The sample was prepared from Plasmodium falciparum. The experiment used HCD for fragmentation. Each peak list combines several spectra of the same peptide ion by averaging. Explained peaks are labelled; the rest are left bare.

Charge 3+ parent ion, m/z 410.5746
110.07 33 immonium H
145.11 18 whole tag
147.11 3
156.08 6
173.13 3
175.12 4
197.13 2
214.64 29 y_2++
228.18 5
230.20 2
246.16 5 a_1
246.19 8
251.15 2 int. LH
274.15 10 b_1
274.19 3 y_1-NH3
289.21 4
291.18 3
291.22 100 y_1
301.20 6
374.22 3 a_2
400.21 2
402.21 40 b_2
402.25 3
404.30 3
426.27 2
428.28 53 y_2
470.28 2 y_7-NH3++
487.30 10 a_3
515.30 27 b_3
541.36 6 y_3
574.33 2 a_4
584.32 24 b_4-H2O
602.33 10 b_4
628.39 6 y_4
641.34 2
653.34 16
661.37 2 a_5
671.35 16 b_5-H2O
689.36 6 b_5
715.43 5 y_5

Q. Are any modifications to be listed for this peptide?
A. Yep: an iTRAQ 4-plex tag on the N-terminus and an iTRAQ 4-plex tag on K8.

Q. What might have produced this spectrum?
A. [iTRAQ4plex]-EQLSSLHK[iTRAQ4plex]
Match confidence: almost certain, 99%
Alternatives: nothing close

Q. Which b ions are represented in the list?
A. b1, b2, b3, b4 and b5.

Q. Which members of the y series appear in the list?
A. y1, y2, y3, y4 and y5.